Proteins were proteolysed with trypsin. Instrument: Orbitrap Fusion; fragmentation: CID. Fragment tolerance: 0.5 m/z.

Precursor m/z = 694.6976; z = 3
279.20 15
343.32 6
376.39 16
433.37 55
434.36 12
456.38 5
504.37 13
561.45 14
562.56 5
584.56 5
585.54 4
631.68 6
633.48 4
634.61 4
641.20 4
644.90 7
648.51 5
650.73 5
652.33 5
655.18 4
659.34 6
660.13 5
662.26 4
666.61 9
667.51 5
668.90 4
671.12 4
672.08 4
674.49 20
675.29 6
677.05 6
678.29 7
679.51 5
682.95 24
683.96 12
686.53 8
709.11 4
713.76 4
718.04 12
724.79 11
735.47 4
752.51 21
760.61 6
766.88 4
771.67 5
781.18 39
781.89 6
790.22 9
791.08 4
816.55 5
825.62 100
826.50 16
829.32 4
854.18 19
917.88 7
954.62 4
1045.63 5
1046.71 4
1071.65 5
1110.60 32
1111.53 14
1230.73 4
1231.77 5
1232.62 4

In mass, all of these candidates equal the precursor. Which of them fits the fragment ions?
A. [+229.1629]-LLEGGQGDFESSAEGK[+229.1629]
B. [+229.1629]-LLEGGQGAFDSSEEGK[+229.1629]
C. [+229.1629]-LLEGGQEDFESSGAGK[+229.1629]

Choice C, [+229.1629]-LLEGGQEDFESSGAGK[+229.1629]. Ion types: b and y; matched: 7 for A, 6 for B and 10 for C.

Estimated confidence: 0.99
Matched peaks: b1 343.32; y1 376.39; y2 433.37; y2 isotope 434.36; b2 456.38; y3 504.37; y4 561.45; y4 isotope 562.56; y5 648.51; b10^2+ 674.49; b11^2+ 718.04; y6 735.47; b12-H2O^2+ 752.51; b13-H2O^2+ 781.18; b13^2+ 790.22; b14^2+ 825.62; b15^2+ 854.18; b8 1071.65